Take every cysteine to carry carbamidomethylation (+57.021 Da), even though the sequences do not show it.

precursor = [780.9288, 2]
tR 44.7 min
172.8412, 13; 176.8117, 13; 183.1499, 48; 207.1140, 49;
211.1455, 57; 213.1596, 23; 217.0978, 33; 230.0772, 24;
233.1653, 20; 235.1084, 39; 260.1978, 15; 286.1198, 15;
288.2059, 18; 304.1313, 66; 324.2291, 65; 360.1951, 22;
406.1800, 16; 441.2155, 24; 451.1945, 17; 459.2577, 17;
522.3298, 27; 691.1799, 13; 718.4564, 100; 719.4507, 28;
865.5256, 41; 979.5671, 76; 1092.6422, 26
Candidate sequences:
1. FSSFINFPVYVLK, very strong, 99%
PTMs: none
Elemental formula: C79H113N15O18
Calculated mass: 1559.8388 Da
Intensity explained: 59%
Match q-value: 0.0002
Residues whose order the peaks leave open: F1-S2, S3-F4, P8-V9, Y10-V11, L12-K13
Peak labels: a2 = 207.1140, int. VL = 213.1596, b2-H2O = 217.0978, b2 = 235.1084, y2 = 260.1978, b3-H2O = 304.1313, int. PVY = 360.1951, b4-H2O = 451.1945, y4 = 522.3298, y6 = 718.4564, y7 = 865.5256, y8 = 979.5671, y9 = 1092.6422

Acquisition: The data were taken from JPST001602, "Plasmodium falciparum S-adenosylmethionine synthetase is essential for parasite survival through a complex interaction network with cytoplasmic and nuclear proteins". The study characterises S-adenosylmethionine synthetase (PfSAMS) of Plasmodium falciparum with a conditional knockdown and proximity-dependent biotin identification (BioID). Parasite lines expressing PfSAMS fused to GFP-BirA were biotin-labelled, and biotinylated proteins from schizonts or gametocytes were enriched on streptavidin and compared with controls to define the PfSAMS interaction network. Experimental condition: organism: Plasmodium falciparum; strain: NF54; extract: streptavidin pull-down of biotinylated proteins; method: nanoLC-MS/MS Orbitrap Exploris 480 DDA positive mode. enzyme=trypsin. Tandem mass spectra were obtained by HCD.